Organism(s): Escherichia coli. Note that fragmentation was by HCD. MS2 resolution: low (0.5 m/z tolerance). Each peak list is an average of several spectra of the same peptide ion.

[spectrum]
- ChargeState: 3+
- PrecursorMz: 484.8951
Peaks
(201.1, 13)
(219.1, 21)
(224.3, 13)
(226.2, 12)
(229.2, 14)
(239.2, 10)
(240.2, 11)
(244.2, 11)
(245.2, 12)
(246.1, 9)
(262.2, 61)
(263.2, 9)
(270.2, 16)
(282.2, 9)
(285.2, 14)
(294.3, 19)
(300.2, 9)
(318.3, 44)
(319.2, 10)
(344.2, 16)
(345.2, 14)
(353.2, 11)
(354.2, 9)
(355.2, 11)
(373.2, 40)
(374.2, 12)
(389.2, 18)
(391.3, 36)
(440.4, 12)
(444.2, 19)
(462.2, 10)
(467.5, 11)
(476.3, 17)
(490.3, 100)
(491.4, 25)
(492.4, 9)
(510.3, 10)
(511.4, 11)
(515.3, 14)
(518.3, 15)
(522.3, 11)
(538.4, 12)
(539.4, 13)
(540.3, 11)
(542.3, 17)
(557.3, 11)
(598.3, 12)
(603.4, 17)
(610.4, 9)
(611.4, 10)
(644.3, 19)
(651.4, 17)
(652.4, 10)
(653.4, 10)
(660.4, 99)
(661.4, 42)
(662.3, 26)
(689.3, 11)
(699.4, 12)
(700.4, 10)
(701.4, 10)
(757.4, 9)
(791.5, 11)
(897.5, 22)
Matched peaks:
| m/z | ion |
|---|---|
| 262.2 | y2 +DK |
| 391.3 | y3 +E |
| 490.3 | y4 +V |
| 603.4 | y5 +I |
| 660.4 | y6 +G |
| 791.5 | y7 +M |
| 219.1 | b2 +M(ox)A |
| 318.3 | b3 +V |
| 389.2 | b4 +A |
| 518.3 | b5 +E |
| 244.2 | y2-H2O |
| 373.2 | y3-H2O |
| 201.1 | b2-H2O |
| 644.3 | b7-H2O or y13-H2O²⁺ |
| 491.4 | y4 13C |
| 661.4 | y6 13C |
ID: M(ox)AVAESGMGIVEDK [high]
Formula: C59H101N15O23S2; Share of listed intensity explained: 49%; Backbone bonds with an ion: 10 of 13; Protein match: Bifunctional aldehyde-alcohol dehydrogenase AdhE (adhE, P0A9Q7); Protein's organism: Escherichia coli; Residues whose order the peaks leave open: M1-A2, S6-G7, D13-K14